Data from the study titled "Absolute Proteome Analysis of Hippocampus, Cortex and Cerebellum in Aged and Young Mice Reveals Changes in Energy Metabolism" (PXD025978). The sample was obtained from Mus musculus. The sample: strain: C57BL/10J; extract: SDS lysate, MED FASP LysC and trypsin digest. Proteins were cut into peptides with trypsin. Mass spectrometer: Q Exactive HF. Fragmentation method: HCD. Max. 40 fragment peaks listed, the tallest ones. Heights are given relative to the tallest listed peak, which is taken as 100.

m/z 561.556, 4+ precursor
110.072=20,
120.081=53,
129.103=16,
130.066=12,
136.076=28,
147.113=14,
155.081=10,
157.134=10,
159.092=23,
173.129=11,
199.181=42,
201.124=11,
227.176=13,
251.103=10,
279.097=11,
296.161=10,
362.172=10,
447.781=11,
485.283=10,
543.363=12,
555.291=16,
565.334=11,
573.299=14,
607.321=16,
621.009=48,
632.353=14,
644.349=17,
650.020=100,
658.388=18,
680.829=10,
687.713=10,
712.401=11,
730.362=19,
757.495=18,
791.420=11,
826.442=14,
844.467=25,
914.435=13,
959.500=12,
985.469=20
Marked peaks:
* 147.113 = y1 +K
* 757.495 = y6
* 447.781 = y7²⁺ +H
* 621.009 = y15³⁺
* 650.020 = y16³⁺ +S
* 687.713 = y17³⁺ +L
* 296.161 = b3 +(pyro)-QAL
* 959.500 = b9
* 129.103 = y1-H2O
* 155.081 = a2
* 173.129 = LS-CO internal
* 199.181 = IL-CO internal
* 201.124 = LS internal
* 227.176 = IL internal
* 110.072 = immonium H
* 120.081 = immonium F
* 136.076 = immonium Y
Candidate: (pyro)-QALSGYRLSDQFHDILIRK (confidence 0.90)
PTMs: cyclisation to pyroglutamate on the N-terminus
Monoisotopic mass: 2242.1859 Da
Intensity explained: 57%
Bond coverage: 7 of 18
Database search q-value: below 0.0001
Source protein: Isoform 2 of Programmed cell death protein 6 (Pdcd6, P12815-2)
Observed mass: 2242.195 Da
Order not fixed by the main ion series: Q1-A2, G5-S9, D10-F12, D14-R18